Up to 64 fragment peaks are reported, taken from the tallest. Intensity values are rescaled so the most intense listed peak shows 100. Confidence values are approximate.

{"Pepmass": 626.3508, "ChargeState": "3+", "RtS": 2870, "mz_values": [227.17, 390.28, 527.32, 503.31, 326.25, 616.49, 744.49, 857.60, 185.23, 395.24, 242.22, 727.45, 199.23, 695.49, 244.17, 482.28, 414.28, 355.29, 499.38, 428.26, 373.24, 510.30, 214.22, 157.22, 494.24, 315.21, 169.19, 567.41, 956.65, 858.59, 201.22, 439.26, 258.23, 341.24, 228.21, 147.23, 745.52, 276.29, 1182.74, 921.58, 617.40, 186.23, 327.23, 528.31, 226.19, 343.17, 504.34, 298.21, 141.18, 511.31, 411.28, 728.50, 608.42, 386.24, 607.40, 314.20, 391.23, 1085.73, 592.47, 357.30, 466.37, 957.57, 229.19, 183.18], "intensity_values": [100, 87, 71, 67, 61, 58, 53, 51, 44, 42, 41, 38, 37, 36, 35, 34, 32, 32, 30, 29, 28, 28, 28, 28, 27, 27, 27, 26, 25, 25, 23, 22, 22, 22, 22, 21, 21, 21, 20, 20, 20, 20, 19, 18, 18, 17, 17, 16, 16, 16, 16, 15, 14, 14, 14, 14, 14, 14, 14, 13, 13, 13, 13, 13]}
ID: LAENVPAPEVLQIINEK
Match probability: 99%
Other possibilities: n/a
Mods: none; Molecular formula: C84H141N21O27; Monoisotopic mass: 1876.0306 Da; Precursor error: -0.0 ppm; Bonds covered: 14 of 16; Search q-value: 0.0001; Protein: protein disulfide-isomerase (412526, A0A7M7R900); Taxon: Apis mellifera; Precursor neutral mass: 1876.031 Da
Assignments:
147.23  y1
157.22  a2
185.23  b2
258.23  y2-H2O
276.29  y2
314.20  b3
373.24  y3-NH3
390.28  y3
391.23  y3 isotope
411.28  b4-NH3
428.26  b4
499.38  a5
503.31  y4
504.34  y4 isotope
510.30  b5-NH3
527.32  b5
528.31  b5 isotope
567.41  b11++
607.40  b6-NH3
616.49  y5
617.40  y5 isotope
695.49  b7
727.45  y6-NH3
728.50  y6-NH3 isotope
744.49  y6
745.52  y6 isotope
857.60  y7
858.59  y7 isotope
921.58  b9
956.65  y8
957.57  y8 isotope
1085.73  y9
1182.74  y10

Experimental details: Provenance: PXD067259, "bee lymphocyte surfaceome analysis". Organism of origin: Apis mellifera. Sample details: material: hemocytes; extract: cell-surface tryptic shaving peptides. Enzyme: trypsin. Spectra from Orbitrap Exploris 240, fragmentation method HCD. Fragments were measured at unit resolution, so match them within 0.5 m/z.